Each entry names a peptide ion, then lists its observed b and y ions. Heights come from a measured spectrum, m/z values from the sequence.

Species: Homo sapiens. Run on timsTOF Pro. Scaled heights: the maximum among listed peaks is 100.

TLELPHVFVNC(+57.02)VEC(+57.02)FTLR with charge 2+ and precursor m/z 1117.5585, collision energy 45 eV
215.139	91 "b2"
344.182	100 "b3"
389.251	96 "y3"
536.319	12 "y4"
554.318	54 "b5"
691.377	76 "b6"
696.350	88 "y5"
790.446	71 "b7"
924.461	50 "y7"
937.514	56 "b8"
1036.583	38 "b9"
1084.491	27 "y8"
1198.534	12 "y9"
1297.603	43 "y10"
1444.671	59 "y11"
1543.740	14 "y12"

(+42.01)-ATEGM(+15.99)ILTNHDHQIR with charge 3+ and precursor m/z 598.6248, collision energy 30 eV
215.103	50 "b2"
288.203	5 "y2"
401.167	48 "b4"
403.207	29 "y6^2"
416.262	40 "y3"
460.228	50 "y7^2"
510.752	42 "y8^2"
548.202	11 "b5"
553.320	71 "y4"
567.294	59 "y9^2"
623.836	90 "y10^2"
668.347	49 "y5"
689.806	33 "b12^2"
697.354	57 "y11^2"
725.865	100 "y12^2"
774.370	13 "b7"
790.386	45 "y13^2"
805.406	24 "y6"
840.910	49 "y14^2"
919.449	31 "y7"
1020.497	25 "y8"
1133.581	40 "y9"
1246.665	20 "y10"

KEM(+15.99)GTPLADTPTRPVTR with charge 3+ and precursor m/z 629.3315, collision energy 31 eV
258.145	20 "b2"
276.167	29 "y2"
405.180	24 "b3"
413.748	43 "y7^2"
464.272	62 "y8^2"
472.288	47 "y4"
521.786	62 "y9^2"
563.249	40 "b5"
579.279	68 "b11^2"
613.846	36 "y11^2"
662.373	100 "y12^2"
707.853	46 "b13^2"
712.896	49 "y13^2"
741.407	56 "y14^2"
773.386	31 "b7"
805.914	19 "b15^2"
844.423	35 "b8"
879.446	57 "y16^2"
927.537	51 "y8"
959.450	49 "b9"

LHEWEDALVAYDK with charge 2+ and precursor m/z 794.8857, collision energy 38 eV
251.150	93 "b2"
262.140	33 "y2"
380.193	100 "b3"
425.203	59 "y3"
496.240	49 "y4"
566.272	82 "b4"
595.309	47 "y5"
695.315	47 "b5"
708.393	12 "y6"
779.430	33 "y7"
810.342	14 "b6"
881.379	71 "b7"
894.457	53 "y8"
994.463	80 "b8"
1023.499	51 "y9"
1093.531	39 "b9"
1164.568	14 "b10"
1209.579	37 "y10"
1327.632	12 "b11"
1338.621	42 "y11"

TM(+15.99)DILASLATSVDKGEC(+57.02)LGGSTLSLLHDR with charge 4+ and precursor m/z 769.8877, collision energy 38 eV
364.117	45 "b3"
370.706	64 "y6^2"
427.205	66 "y3"
427.248	25 "y7^2"
477.201	19 "b4"
521.288	64 "y9^2"
540.289	26 "y4"
549.799	61 "y10^2"
590.285	100 "b5"
653.373	49 "y5"
661.323	46 "b6"
714.867	27 "y13^2"
740.405	49 "y6"
748.355	58 "b7"
807.899	58 "y15^2"
853.489	10 "y7"
871.946	70 "y16^2"
929.460	45 "y17^2"
932.476	35 "b9"
954.537	45 "y8"
1022.510	55 "y19^2"
1073.034	40 "y20^2"
1108.552	47 "y21^2"
1155.612	67 "y11"
1208.610	73 "y23^2"
1244.129	45 "y24^2"
1300.671	49 "y25^2"

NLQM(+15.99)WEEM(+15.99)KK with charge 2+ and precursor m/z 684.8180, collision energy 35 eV
228.134	86 "b2"
275.208	50 "y2"
356.193	100 "b3"
422.243	46 "y3"
503.228	83 "b4"
551.286	62 "y4"
680.328	65 "y5"
689.308	28 "b5"
818.350	30 "b6"
866.408	38 "y6"
1013.443	46 "y7"
1141.502	54 "y8"

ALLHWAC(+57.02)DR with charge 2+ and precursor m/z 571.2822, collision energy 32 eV
435.271	29 "b4"
450.177	31 "y3"
521.214	48 "y4"
621.351	24 "b5"
692.388	29 "b6"
707.293	100 "y5"
844.352	46 "y6"
957.436	27 "y7"
967.445	18 "b8"

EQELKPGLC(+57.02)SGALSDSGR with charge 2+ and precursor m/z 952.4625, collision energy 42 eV
319.172	100 "y3"
387.151	53 "b3"
500.235	93 "b4"
628.330	81 "b5"
895.488	43 "b8"
1276.595	63 "y13"

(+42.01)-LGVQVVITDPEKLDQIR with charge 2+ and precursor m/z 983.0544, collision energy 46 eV
213.123	23 "b2"
312.192	37 "b3"
416.262	22 "y3"
440.250	73 "b4"
531.289	19 "y4"
539.319	100 "b5"
638.387	41 "b6"
644.373	13 "y5"
751.471	15 "b7"
772.468	14 "y6"
852.519	14 "b8"
901.510	14 "y7"
967.546	3 "b9"
998.563	32 "y8"
1113.590	31 "y9"
1214.638	28 "y10"
1327.722	10 "y11"
1426.790	16 "y12"
1525.858	4 "y13"
1549.847	3 "b14"

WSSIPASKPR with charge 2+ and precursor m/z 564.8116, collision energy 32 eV
272.172	14 "y2"
361.151	11 "b3"
400.267	23 "y3"
487.299	17 "y4"
558.336	28 "y5"
655.389	100 "y6"
768.473	8 "y7"
855.505	21 "y8"
942.537	6 "y9"